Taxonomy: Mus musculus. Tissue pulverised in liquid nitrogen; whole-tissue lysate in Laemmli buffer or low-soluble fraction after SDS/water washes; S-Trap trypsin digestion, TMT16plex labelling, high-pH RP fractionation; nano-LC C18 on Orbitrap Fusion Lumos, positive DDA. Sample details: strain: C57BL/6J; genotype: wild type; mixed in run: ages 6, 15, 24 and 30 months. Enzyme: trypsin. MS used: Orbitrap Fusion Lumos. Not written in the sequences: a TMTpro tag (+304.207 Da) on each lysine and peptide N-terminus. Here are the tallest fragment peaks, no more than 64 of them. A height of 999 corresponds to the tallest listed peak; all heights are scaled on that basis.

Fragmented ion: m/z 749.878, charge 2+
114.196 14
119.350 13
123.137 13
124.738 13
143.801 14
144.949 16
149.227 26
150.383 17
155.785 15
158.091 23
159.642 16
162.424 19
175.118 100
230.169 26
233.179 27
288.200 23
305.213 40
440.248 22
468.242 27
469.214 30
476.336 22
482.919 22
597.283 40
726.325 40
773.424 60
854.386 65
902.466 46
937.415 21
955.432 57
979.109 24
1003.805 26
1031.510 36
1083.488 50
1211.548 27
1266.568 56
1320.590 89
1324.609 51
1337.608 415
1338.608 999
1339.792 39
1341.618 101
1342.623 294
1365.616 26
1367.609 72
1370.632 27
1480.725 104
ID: M[Dioxidation]EEQTQQIR
Probability: 0.90
Formula: C54[13C]7H104N16[15N]2O23S; Bond coverage: 8 of 8; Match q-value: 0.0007; Species: Mus musculus; Residues whose order the peaks leave open: none
What each peak is: 175.118 y1, 288.200 y2, 773.424 y6, 902.466 y7, 1031.510 y8, 468.242 b1, 597.283 b2, 726.325 b3, 854.386 b4, 955.432 b5, 1083.488 b6, 1211.548 b7, 158.091 y1-NH3, 937.415 b5-H2O, 440.248 a1, 305.213 whole tag